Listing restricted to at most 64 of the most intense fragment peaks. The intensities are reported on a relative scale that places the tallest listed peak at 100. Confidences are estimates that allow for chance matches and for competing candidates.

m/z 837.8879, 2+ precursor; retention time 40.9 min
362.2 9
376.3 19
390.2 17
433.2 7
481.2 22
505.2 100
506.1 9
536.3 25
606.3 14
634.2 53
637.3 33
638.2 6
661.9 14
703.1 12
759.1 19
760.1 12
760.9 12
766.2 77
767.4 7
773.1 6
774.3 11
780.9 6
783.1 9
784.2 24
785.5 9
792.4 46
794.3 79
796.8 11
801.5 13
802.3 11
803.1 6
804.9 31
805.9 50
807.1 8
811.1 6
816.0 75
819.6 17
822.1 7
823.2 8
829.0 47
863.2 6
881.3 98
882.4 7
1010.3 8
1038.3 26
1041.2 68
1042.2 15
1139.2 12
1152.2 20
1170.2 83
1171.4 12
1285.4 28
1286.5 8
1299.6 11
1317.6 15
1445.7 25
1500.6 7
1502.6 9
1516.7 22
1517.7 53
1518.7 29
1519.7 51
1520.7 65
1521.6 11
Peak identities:
362.2 a1
376.3 y1
390.2 b1
505.2 b2
506.1 b2 iso1
536.3 y2
606.3 a3
634.2 b3
637.3 y3
638.2 y3 iso1
784.2 y4
794.3 b4
829.0 parent-H2O 2+
881.3 y5
882.4 y5 iso1
1010.3 a6
1038.3 b6
1041.2 y6
1042.2 y6 iso1
1139.2 b7
1170.2 y7
1171.4 y7 iso1
1285.4 y8
1286.5 y8 iso1
Shortlist: {"[+229.1629]-C[+57.0215]DEC[+57.0215]PFTC[+57.0215]K[+229.1629]": "firm"}
Monoisotopic mass: 1673.7617 Da; Share of listed intensity explained: 49%; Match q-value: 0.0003; Source protein: Zinc finger protein 462 (ZNF462, Q96JM2); Neutral mass: 1673.761 Da; Order not shown by the fragments: none

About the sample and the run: Species of origin: Homo sapiens. Sample details: run type: fraction series; material: hiPSC-derived pancreatic endocrine cells and adult pancreatic islets (mixed in TMT pool); extract: basic pH reversed-phase peptide fraction. Digestion enzyme: trypsin. Data were collected with CID fragmentation on Orbitrap Fusion. Fragment masses are of low resolution, good to about 0.5 m/z.